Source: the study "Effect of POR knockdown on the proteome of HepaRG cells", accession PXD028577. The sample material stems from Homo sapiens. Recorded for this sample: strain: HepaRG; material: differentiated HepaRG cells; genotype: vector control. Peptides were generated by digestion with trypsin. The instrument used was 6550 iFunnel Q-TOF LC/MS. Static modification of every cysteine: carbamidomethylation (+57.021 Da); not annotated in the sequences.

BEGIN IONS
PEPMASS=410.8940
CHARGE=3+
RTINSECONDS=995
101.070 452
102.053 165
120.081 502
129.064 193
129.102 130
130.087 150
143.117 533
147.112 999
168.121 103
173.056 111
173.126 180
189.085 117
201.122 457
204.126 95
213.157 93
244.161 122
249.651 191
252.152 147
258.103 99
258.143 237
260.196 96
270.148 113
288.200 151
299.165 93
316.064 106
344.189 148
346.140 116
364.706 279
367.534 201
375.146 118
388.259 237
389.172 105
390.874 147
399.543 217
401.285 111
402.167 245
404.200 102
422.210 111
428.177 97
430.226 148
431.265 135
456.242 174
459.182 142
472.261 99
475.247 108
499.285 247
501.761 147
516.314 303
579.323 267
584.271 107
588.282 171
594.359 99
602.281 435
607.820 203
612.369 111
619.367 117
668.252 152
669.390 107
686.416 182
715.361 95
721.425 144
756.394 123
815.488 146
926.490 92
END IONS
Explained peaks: 147.112 (y1 +K) | 388.259 (y3 +LQ) | 516.314 (y4 +Q) | 686.416 (y6 +GL) | 472.261 (y9++ +EGA) | 344.189 (y10+++ +S) | 201.122 (b2 +VT) | 602.281 (b7) | 715.361 (b8 +L) | 129.102 (y1-H2O) | 130.087 (y1-NH3) | 258.143 (y2-NH3) | 499.285 (y4-NH3) | 612.369 (y5-NH3) | 669.390 (y6-NH3) | 926.490 (y9-NH3) | 270.148 (b3-H2O) | 584.271 (b7-H2O) | 173.126 (a2) | 101.070 (Imm-Q) | 102.053 (Imm-E)
ID: VTSEGAGLQLQK (0.99)
Modifications: none | Calculated mass: 1229.6616 Da | Precursor mass error: -1.1 ppm | Share of listed intensity explained: 42% | Cleavages seen: 7 of 11 | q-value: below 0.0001 | Protein match: Lysosomal alpha-glucosidase (GAA, P10253) | Residues: 892-903 | Neutral mass: 1229.660 Da